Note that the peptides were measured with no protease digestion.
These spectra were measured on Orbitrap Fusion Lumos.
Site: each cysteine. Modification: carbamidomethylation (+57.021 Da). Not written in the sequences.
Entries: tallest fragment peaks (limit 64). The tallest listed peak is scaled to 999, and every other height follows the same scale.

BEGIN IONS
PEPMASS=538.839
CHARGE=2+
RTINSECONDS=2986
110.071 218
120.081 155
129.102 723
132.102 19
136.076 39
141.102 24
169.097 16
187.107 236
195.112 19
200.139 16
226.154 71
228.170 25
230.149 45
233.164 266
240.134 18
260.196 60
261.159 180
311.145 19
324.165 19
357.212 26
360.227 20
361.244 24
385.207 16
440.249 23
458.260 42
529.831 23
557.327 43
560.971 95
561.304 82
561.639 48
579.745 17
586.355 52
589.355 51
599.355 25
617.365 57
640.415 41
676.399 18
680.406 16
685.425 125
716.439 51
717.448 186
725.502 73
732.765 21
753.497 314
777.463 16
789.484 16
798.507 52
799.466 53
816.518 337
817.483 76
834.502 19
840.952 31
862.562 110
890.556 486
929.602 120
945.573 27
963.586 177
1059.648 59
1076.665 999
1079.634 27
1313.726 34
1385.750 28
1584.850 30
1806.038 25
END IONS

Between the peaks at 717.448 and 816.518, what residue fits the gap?
They sit 99.070 apart, and that matches valine (V) (residue mass 99.068).

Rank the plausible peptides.
1) FLVKEVTKL: 99%

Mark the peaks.
132.102 [y1], 260.196 [y2], 361.244 [y3], 589.355 [y5], 717.448 [y6], 816.518 [y7], 929.602 [y8], 261.159 [b2], 360.227 [b3], 617.365 [b5], 716.439 [b6], 817.483 [b7], 945.573 [b8], 798.507 [y7-H2O], 599.355 [b5-H2O], 799.466 [b7-H2O], 233.164 [a2], 789.484 [a7], 529.831 [precursor-H2O²⁺], 1076.665 [precursor], 357.212 [int(VKE)], 458.260 [int(KEVT)], 120.081 [Imm-F]

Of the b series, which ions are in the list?
b2, b3, b5, b6, b7 and b8.

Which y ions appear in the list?
y1, y2, y3, y5, y6, y7 and y8.